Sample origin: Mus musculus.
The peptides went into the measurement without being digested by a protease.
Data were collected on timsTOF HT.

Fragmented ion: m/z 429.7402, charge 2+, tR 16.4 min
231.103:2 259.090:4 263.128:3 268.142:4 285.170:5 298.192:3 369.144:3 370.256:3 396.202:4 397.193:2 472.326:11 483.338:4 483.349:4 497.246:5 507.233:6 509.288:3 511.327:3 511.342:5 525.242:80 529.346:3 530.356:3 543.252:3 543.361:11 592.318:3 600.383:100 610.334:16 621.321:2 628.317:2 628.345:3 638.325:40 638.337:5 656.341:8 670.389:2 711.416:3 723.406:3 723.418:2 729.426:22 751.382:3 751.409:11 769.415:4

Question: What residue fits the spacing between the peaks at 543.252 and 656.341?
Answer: Between the peaks lies a gap of 113.089, matching leucine or isoleucine (L/I), for which the residue mass is 113.084.

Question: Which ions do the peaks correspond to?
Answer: y4 at 472.326; y5 +A at 543.361; y6 +G at 600.383; y7 +E at 729.426; b2 +EE at 259.090; b5 +GAR at 543.252; b6 +L at 656.341; b7 +L at 769.415; y7-H2O at 711.416; b4-H2O at 369.144; b5-H2O at 525.242; b5-H2O(2+) at 263.128; b6-H2O at 638.325; b7-H2O at 751.409; a6 at 628.345

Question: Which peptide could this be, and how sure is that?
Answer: EEGARLLA
Estimated probability: 99%